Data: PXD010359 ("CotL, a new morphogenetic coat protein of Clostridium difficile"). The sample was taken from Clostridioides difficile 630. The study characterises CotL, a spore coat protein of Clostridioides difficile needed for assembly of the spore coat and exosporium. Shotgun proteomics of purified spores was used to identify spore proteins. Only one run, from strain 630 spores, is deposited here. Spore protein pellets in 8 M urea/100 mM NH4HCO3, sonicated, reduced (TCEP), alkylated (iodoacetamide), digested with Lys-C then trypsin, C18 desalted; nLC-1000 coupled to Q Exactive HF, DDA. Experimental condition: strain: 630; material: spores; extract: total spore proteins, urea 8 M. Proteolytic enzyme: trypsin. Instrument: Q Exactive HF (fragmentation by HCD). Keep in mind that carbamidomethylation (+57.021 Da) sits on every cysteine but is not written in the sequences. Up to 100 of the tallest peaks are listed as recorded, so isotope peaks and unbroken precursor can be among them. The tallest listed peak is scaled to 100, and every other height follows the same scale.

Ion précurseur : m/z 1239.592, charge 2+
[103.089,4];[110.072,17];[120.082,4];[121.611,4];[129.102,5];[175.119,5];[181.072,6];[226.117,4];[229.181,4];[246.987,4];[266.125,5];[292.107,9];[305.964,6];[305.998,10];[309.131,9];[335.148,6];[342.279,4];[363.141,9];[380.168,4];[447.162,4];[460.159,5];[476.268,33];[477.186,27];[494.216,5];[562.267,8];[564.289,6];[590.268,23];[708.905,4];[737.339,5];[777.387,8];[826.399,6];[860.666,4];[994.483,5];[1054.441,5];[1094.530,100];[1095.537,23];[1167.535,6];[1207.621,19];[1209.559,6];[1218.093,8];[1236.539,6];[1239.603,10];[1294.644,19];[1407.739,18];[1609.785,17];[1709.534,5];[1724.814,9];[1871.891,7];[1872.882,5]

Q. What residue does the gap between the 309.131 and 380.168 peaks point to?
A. Gap of 71.037 observed, consistent with residue mass 71.037 for alanine (A).

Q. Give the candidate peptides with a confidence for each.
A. [Carbamyl]-HQANLFDSDLSLPGYSVDAMVR (good, 90%)

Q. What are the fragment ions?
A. 110.072 (imm(H)), 120.082 (imm(F)), 175.119 (y_1), 181.072 (b_1), 292.107 (b_2-NH3), 309.131 (b_2), 363.141 (b_3-NH3), 380.168 (b_3), 476.268 (y_4), 477.186 (b_4-NH3), 494.216 (b_4), 590.268 (b_5-NH3), 737.339 (b_6-NH3), 777.387 (y_7), 1054.441 (b_9-NH3), 1094.530 (y_10), 1095.537 (y_10 13C), 1207.621 (y_11), 1294.644 (y_12), 1407.739 (y_13), 1609.785 (y_15), 1724.814 (y_16), 1871.891 (y_17), 1872.882 (y_17 13C)

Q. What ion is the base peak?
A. m/z 1094.530: y_10, the last 10 residues (PGYSVDAMVR), charge 1+.

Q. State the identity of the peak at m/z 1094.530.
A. The peak at m/z 1094.530 is y_10: the last 10 residues (PGYSVDAMVR), charge 1+.

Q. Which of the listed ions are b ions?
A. b1, b2, b3 and b4.

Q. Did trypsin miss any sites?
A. No missed cleavages.